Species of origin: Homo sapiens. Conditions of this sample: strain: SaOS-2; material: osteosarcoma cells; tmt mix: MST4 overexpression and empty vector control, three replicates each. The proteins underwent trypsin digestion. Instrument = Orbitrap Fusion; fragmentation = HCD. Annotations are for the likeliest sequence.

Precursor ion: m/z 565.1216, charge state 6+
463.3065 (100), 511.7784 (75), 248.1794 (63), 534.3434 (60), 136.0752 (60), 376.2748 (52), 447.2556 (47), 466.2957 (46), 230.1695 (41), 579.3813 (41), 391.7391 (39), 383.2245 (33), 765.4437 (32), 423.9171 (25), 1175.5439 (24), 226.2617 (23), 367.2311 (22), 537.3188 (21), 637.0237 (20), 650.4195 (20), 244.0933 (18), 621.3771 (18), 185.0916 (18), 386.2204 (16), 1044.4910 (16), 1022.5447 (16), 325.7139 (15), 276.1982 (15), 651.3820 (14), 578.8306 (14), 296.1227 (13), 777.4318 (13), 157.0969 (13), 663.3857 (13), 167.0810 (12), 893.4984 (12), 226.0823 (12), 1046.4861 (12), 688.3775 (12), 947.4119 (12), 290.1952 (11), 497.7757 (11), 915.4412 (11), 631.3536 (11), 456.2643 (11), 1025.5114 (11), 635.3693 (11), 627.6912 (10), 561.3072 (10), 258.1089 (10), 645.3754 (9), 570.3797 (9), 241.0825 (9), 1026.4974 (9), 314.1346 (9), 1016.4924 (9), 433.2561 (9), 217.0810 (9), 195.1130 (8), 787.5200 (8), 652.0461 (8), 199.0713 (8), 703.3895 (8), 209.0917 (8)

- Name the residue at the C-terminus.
  Lysine (K).

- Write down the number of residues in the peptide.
  The peptide is 26 residues long.

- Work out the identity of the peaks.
  463.3065 is y2 | 511.7784 is b7++ | 534.3434 is y3 | 376.2748 is y1 | 447.2556 is b6++ | 466.2957 is b2 | 230.1695 is whole tag | 579.3813 is b3 | 383.2245 is b5++ | 765.4437 is b5 | 367.2311 is b1 | 650.4195 is b4 | 244.0933 is internal DQ | 185.0916 is internal PS | 1022.5447 is b7 | 325.7139 is b4++ | 296.1227 is internal EPS-H2O | 777.4318 is y5 | 157.0969 is internal PS-CO | 663.3857 is y4 | 167.0810 is internal PS-H2O | 893.4984 is b6 | 290.1952 is b3++ | 1025.5114 is b16-H2O++ | 561.3072 is b8++ | 258.1089 is internal QE | 645.3754 is y4-H2O | 314.1346 is internal EPS | 217.0810 is internal ES | 199.0713 is internal ES-H2O

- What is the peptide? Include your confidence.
  (tmt)-HVIADQEVMETNRVESVEPSENEASK(tmt) - 0.99

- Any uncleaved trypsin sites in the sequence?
  missed=1; after R13.

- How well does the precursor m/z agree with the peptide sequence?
  Calculated m/z 565.1218 implies an error of -0.4 ppm.